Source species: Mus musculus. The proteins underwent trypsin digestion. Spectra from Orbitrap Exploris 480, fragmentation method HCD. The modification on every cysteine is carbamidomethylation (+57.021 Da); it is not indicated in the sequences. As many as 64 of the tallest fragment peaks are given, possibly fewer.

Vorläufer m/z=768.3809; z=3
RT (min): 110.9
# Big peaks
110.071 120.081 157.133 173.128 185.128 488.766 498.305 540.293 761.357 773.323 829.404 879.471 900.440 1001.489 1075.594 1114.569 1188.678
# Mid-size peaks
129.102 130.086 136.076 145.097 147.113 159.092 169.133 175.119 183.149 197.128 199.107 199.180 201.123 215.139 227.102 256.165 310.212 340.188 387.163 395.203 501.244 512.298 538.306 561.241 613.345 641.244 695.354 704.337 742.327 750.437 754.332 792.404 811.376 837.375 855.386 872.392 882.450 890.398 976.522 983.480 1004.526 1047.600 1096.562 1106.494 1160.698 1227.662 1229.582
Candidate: LAVSSELQIQQSFVPDECPR (moderate, 75%)
Peak annotations:
120.081,imm. F
157.133,a2
175.119,y1
185.128,b2
387.163,y6++
561.241,y4
773.323,y6
872.392,y7
1106.494,y9